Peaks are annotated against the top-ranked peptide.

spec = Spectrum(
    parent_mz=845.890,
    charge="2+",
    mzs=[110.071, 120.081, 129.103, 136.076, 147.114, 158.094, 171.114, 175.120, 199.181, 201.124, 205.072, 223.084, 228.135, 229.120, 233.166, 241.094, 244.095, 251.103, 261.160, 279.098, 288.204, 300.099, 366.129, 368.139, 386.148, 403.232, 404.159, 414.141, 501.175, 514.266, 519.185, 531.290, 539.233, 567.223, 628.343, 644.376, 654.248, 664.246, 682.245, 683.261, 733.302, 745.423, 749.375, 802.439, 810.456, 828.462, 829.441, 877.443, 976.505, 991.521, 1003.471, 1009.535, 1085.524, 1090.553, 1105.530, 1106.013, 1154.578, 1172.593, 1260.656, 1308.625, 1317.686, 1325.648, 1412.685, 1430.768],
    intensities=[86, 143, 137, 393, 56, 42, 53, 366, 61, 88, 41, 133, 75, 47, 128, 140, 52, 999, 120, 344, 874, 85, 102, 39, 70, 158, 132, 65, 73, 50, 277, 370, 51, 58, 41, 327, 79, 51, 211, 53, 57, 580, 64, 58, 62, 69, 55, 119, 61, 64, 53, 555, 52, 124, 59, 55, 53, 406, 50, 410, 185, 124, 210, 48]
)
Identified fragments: 175.120 is y1 +R, 288.204 is y2 +L, 403.232 is y3 +D, 531.290 is y4 +Q, 644.376 is y5 +I, 745.423 is y6 +T, 1009.535 is y8 +YT, 1172.593 is y9 +Y, 1325.648 is y10 +H(+15.99), 1412.685 is y11 +S, 279.098 is b2 +DY, 366.129 is b3 +S, 519.185 is b4 +H(+15.99), 682.245 is b5 +Y, 158.094 is y1-NH3, 514.266 is y4-NH3, 828.462 is y7-H2O, 829.441 is y7-NH3, 991.521 is y8-H2O, 1154.578 is y9-H2O, 1308.625 is y10-NH3, 501.175 is b4-H2O, 251.103 is a2, 201.124 is int. DL-CO, 223.084 is int. SH(+15.99)-H2O, 229.120 is int. DL, 241.094 is int. SH(+15.99), 244.095 is int. QD, 386.148 is int. YSH(+15.99)-H2O, 404.159 is int. YSH(+15.99), 567.223 is int. YSH(+15.99)Y, 110.071 is immonium H, 136.076 is immonium Y
Shortlist: {"DYSH(+15.99)YYTTIQDLR": 0.90}
Chemical formula: C75H107N19O26 | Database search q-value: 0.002

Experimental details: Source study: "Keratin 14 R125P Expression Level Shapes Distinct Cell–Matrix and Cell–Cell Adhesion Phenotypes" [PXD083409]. Sample origin: Homo sapiens. Experimental condition: material: integrin adhesion complexes from keratinocytes; time: 72 h culture; extract: DTBP-crosslinked integrin adhesion complex isolation, in-gel trypsin digestion. Digestion protease: trypsin. Instrument | Q Exactive HF.